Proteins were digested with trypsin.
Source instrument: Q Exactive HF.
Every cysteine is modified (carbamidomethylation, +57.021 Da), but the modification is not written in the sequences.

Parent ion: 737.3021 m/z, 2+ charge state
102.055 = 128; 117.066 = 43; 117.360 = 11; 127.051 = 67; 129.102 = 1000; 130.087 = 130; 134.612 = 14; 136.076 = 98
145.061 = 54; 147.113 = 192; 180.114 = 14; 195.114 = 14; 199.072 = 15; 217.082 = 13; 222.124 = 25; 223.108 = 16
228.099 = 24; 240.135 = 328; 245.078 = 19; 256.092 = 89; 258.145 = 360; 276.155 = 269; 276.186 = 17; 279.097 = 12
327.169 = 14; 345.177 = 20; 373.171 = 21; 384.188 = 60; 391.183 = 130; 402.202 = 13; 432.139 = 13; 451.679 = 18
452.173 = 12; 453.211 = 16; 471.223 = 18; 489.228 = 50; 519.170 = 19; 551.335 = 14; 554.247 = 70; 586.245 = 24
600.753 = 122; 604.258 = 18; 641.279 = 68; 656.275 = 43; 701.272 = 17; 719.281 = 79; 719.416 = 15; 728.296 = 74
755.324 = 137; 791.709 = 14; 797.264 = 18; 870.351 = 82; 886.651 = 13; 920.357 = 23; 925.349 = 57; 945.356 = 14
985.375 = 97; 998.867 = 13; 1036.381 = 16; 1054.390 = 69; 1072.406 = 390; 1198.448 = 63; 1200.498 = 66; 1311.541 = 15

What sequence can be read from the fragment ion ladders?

The precursor, m/z 737.3021 with charge state 2+, has neutral mass 1472.590 Da.

y ions: C-terminus first, starting mass water plus a proton (19.018):
y1 147.113: +128.095 = K
y2 276.155: +129.042 = E
y3 391.183: +115.028 = D
y4 554.247: +163.064 = Y
y5 641.279: +87.032 = S
y6 755.324: +114.045 = N
y7 870.351: +115.027 = D
y8 985.375: +115.024 = D
y9 1072.406: +87.031 = S
y10 1200.498: +128.092 = K
Between the last y ion and the whole peptide (MH+): 273.10 = a gap that could be C(+57.02) + L/I, or S + W

Here is the b series, read from the N-terminus and starting from a proton (1.007):
b2 145.061: +144.054 = a gap that could be G + S
b4 402.202: +257.141 = a gap that could be E + K, or R + T
b5 489.228: +87.026 = S
b6 604.258: +115.030 = D
b7 719.281: +115.023 = D
b9 920.357: +201.076 = a gap that could be N + S
b11 1198.448: +278.091 = a gap that could be D + Y, or F + M, or M + M(+15.99)
Delta mass, final b ion to full peptide (MH+ minus water): 257.14 = a gap that could be E + K, or R + T

Across the two ladders, b 145.061 to the complement of y 1200.498: 129.05 = E

From these steps alone: [144.054 Da]EKSDDNSYDEK.

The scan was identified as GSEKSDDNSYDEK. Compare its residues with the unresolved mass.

144.054: GS, 144.053 by calculation
Whole peptide: calculated 1472.590 Da, measured 1472.590.

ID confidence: 0.99
Identified fragments: y1 147.113, y2 276.155, y3 391.183, y4 554.247, y5 641.279, y6 755.324, y7 870.351, y8 985.375, y9 1072.406, y10 1200.498, y10++ 600.753, b2 145.061, b4 402.202, b5 489.228, b6 604.258, b7 719.281, b9 920.357, b11 1198.448, y1-H2O 129.102, y1-NH3 130.087, y2-H2O 258.145, y3-H2O 373.171, y9-H2O 1054.390, y11-H2O 1311.541, y11-H2O++ 656.275, b2-H2O 127.051, b3-H2O 256.092, b4-H2O 384.188, b5-H2O 471.223, b6-H2O 586.245, b7-H2O 701.272, b9-H2O++ 451.679, b9-NH3++ 452.173, a2 117.066, p-H2O++ 728.296, internal SE-H2O 199.072, internal SE 217.082, internal DE 245.078, internal YD 279.097, internal SEK-H2O 327.169, internal SEK 345.177, internal SDDN 432.139, immonium E 102.055, immonium Y 136.076